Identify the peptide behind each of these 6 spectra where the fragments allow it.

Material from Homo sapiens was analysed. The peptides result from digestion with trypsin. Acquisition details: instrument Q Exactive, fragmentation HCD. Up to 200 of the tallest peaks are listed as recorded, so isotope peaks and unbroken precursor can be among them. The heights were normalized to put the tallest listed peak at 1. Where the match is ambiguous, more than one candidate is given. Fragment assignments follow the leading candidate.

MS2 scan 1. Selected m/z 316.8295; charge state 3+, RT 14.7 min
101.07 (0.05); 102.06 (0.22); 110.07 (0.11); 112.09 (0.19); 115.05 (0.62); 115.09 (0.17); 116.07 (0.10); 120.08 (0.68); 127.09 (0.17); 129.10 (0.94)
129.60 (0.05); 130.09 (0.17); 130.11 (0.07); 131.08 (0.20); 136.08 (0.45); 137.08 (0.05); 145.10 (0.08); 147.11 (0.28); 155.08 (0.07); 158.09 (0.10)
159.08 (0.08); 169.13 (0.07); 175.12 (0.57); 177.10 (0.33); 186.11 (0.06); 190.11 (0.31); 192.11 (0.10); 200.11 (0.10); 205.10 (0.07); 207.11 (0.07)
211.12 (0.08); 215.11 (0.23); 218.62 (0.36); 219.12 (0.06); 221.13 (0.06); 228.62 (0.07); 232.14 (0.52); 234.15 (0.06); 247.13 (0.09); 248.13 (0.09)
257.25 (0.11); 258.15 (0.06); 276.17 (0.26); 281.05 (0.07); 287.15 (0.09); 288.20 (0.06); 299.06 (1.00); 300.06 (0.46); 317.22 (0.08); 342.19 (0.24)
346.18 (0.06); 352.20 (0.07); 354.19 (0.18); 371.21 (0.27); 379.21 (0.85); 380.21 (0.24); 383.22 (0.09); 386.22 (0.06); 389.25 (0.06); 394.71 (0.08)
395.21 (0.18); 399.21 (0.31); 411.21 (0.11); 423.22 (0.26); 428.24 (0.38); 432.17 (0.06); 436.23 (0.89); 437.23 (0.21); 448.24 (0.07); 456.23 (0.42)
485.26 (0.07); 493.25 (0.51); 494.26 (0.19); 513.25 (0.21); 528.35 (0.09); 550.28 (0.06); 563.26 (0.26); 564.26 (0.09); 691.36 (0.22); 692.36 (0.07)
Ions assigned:
y1: 175.12
y7^2: 423.22
y4: 563.26
y5: 691.36
a2: 131.08
imm(R-NH3): 112.09
y6^2+i: 395.21
y1-NH3: 158.09
y4+i: 564.26
y6^2: 394.71
b2: 159.08
y3: 448.24
y5+i: 692.36
y2: 288.20
y5^2: 346.18
Possible peptides:
  TGPKDC(cam)LR as its M+2 isotope, 90%
Matched intensity: 14%
Neutral mass: 947.467 Da (M+2 peak)

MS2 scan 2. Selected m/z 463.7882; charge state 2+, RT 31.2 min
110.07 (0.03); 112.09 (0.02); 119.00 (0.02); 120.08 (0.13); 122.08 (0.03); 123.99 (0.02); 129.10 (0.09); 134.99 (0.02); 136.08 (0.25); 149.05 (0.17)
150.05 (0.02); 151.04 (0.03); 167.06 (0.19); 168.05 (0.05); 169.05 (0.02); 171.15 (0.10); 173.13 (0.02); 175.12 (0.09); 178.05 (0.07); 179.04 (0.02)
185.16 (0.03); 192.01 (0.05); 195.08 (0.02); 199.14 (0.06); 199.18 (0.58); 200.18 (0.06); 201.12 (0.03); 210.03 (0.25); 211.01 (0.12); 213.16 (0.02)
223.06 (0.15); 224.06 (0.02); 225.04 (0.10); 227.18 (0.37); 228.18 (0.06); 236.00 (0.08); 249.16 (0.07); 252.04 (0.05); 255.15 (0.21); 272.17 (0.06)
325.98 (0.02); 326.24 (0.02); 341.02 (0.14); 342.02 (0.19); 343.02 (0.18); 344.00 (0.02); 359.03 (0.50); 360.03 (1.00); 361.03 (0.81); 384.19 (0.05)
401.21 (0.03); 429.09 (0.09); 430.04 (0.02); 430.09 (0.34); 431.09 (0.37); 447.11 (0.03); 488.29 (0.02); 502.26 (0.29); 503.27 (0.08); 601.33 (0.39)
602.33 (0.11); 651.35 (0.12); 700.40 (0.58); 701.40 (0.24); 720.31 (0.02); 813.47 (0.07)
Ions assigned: none made
Possible peptides: no reliable match
Neutral mass: 925.562 Da

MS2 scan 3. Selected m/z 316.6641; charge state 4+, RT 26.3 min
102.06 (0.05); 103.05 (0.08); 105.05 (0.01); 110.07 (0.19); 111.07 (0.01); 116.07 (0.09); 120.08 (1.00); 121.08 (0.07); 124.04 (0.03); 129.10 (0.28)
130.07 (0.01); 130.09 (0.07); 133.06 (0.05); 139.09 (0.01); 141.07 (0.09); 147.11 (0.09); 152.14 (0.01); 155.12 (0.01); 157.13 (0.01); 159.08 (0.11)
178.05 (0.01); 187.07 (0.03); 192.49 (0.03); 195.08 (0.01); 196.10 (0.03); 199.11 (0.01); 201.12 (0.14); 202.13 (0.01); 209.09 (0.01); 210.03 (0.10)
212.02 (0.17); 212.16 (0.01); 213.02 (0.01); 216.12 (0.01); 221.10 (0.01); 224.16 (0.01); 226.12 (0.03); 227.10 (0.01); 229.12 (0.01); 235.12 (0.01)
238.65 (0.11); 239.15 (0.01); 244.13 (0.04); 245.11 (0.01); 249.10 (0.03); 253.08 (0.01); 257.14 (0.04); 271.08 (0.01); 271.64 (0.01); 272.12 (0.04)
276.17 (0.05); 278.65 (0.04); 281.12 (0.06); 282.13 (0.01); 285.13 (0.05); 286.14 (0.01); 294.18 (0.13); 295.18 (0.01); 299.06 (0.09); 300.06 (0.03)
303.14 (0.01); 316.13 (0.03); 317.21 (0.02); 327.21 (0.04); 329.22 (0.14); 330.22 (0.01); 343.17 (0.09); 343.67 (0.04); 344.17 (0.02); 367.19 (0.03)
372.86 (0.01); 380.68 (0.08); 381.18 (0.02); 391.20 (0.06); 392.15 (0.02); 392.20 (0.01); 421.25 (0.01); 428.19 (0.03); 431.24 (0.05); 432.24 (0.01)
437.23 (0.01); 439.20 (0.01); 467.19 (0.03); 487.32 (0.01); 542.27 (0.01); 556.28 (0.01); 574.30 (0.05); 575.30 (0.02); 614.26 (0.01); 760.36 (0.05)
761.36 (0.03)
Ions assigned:
imm(F): 120.08
y1-H2O: 129.10
imm(H): 110.07
internal DL-CO: 201.12
y2: 294.18
internal GE-CO: 159.08
y5-H2O^2: 343.17
y1: 147.11
y6^2: 380.68
y1-NH3: 130.09
imm(F)+i: 121.08
b3: 391.20
internal E(me)H: 281.12
y6: 760.36
y3: 431.24
y4: 574.30
imm(E): 102.06
b2: 276.17
internal HF: 285.13
y5-H2O^2+i: 343.67
internal HF-CO: 257.14
b4-NH3^2: 244.13
y4-H2O^2: 278.65
internal GE: 187.07
b3^2: 196.10
y6+i: 761.36
internal GEE(me)H: 467.19
internal E(me)HF: 428.19
y4+i: 575.30
y5-H2O^2+2i: 344.17
y6^2+i: 381.18
internal DL: 229.12
y3^2: 216.12
y4-H2O: 556.28
y5^3: 235.12
y3+i: 432.24
y9^3: 372.86
b3+i: 392.20
internal DL-CO+i: 202.13
y7^2: 437.23
internal DLG: 286.14
y2+i: 295.18
imm(H)+i: 111.07
Possible peptides:
  FKDLGEE(me)HFK, 85%
Matched intensity: 67%
Neutral mass: 1262.627 Da

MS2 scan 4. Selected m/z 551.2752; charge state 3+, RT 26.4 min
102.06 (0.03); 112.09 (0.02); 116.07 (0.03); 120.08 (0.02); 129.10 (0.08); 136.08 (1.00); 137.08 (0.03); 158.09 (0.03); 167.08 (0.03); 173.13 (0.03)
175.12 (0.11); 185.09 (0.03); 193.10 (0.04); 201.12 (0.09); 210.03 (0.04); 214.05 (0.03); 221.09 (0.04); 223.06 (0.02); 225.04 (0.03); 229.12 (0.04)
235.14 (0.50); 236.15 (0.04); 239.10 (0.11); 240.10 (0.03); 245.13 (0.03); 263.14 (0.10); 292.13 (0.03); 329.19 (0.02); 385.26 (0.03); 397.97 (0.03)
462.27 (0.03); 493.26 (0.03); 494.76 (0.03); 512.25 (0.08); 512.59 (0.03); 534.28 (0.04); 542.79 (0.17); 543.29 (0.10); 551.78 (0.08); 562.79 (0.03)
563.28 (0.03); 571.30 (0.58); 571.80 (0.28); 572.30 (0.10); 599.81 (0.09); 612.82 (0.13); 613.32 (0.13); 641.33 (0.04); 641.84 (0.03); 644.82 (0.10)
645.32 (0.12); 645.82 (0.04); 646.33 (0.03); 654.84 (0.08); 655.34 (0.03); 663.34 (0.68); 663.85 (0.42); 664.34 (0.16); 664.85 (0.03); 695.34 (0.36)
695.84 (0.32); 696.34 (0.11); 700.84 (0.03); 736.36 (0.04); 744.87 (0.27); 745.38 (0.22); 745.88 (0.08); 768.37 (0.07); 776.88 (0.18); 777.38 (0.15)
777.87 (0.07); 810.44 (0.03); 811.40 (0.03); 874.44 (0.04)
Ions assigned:
imm(Y): 136.08
y12-CH4SO^2: 663.34
y10^2: 571.30
a2: 235.14
y12-CH4SO^2+i: 663.85
y12^2: 695.34
y12^2+i: 695.84
y10^2+i: 571.80
y13-CH4SO^2: 744.87
y13-CH4SO^2+i: 745.38
y13^2: 776.88
y9^2: 542.79
y13^2+i: 777.38
y11-CH4SO^2: 612.82
y11-CH4SO^2+i: 613.32
y11^2+i: 645.32
y12^2+2i: 696.34
y1: 175.12
y9^2+i: 543.29
b2: 263.14
y10^2+2i: 572.30
y11^2: 644.82
internal LS: 201.12
y13-CH4SO^2+2i: 745.88
y13-NH3^2: 768.37
y13^2+2i: 777.87
y9-NH3^2: 534.28
a2+i: 236.15
y11^2+2i: 645.82
y1-NH3: 158.09
y10-NH3^2: 562.79
imm(Y)+i: 137.08
b2-H2O: 245.13
internal LS-CO: 173.13
y4: 462.27
imm(E): 102.06
imm(R-NH3): 112.09
Possible peptides:
  VYTM(ox)GPPRE(me)ELSSR, 40%
  VYTM(ox)GPPREE(me)LSSR, 40%
  VYTM(ox)GPPR(me)EELSSR, 10%
Neutral mass: 1650.804 Da

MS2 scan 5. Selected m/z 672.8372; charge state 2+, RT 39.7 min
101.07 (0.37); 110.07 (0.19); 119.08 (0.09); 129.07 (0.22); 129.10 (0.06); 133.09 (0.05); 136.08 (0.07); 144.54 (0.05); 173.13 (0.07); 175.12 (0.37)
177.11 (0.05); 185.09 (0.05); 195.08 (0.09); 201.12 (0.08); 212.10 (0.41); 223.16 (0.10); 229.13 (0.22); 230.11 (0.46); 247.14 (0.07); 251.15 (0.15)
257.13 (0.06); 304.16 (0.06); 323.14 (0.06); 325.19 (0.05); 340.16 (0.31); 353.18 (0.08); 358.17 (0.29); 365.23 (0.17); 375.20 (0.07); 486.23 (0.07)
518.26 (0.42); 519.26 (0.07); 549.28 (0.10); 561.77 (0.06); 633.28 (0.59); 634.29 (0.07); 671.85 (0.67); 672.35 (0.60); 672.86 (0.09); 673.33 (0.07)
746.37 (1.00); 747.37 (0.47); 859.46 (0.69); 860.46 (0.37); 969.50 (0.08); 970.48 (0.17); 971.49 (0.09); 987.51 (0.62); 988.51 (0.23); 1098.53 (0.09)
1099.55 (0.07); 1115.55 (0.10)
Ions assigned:
y6: 746.37
y7: 859.46
y8: 987.51
y5: 633.28
y6+i: 747.37
b3: 230.11
y4: 518.26
b3-H2O: 212.10
y7+i: 860.46
y1: 175.12
a2: 101.07
b4-H2O: 340.16
b4: 358.17
y8+i: 988.51
b2: 129.07
internal QQ-CO: 229.13
b9: 970.48
y9-H2O^2: 549.28
b9+i: 971.49
y9-NH3: 1098.53
y8-H2O: 969.50
y3: 375.20
b5: 486.23
y4+i: 519.26
y5+i: 634.29
internal QQ: 257.13
y2: 304.16
Possible peptides:
  GATQQILDE(me)AER, 65%
  GATQQILDEAE(me)R, 20%
Neutral mass: 1343.660 Da

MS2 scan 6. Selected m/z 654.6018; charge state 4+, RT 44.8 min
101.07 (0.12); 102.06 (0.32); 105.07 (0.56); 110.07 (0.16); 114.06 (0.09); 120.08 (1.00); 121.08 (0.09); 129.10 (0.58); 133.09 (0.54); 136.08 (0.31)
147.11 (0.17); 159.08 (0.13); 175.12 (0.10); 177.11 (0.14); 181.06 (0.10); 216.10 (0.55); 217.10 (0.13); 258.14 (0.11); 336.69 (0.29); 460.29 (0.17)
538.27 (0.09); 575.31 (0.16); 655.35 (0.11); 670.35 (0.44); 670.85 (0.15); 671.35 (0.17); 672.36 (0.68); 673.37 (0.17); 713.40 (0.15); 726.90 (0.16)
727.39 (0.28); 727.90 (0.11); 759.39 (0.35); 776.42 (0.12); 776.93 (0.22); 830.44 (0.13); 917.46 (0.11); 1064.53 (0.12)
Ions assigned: none made
Possible peptides: unidentified
Neutral mass: 2614.378 Da